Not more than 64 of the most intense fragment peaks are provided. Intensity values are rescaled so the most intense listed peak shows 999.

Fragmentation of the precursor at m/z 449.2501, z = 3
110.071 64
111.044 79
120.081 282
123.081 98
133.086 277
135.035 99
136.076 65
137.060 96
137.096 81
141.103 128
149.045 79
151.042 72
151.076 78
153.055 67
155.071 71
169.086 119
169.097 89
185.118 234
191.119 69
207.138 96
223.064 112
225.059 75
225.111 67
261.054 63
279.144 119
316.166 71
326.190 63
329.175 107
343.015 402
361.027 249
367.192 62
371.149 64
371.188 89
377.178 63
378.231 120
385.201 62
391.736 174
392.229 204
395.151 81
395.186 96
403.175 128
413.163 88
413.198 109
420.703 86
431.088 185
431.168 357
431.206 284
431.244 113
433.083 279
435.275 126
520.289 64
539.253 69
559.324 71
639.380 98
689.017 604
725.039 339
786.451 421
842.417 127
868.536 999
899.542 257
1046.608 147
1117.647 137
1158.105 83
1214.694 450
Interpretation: MPAFIFEHIIK - confident, 99%
PTMs: none
From protein: Syntenin-1 (SDCBP, O00560)
Protein positions: 270-280
Organism: Homo sapiens
Observed mass: 1344.728 Da
Order taken from the database: E7-K11
Interpreted peaks: {"imm. H": 110.071, "imm. F": 120.081, "y9++": 559.324, "y5": 639.380, "y6": 786.451, "y7": 899.542, "y8": 1046.608, "y9": 1117.647, "y10": 1214.694}

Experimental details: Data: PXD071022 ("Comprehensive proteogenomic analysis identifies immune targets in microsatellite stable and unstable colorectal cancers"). organism=Homo sapiens. HLA class I immunopeptidomics of primary colorectal tumours was combined with matched RNA-seq. The aim was to find tumour-associated and aberrantly expressed tumour-specific antigens, and to test whether microsatellite-stable tumours are antigen poor compared with microsatellite-unstable ones. Each tumour gave one immunoprecipitation, injected twice. Frozen tumour tissue was homogenised and lysed in CHAPS. MHC I complexes were immunoprecipitated with W6/32, eluted with acid and peptides desalted on C18 stage tips. Runs used a nanoLC Aurora 25 cm C18 column with a 106 min gradient on an Orbitrap Ascend in DDA mode. Recorded for this sample: material: primary tumor tissue (colon); clinical group: colorectal adenocarcinoma; extract: HLA class I peptides (W6/32 immunoprecipitation). These are peptides measured without any protease digest. MS used: Orbitrap Ascend.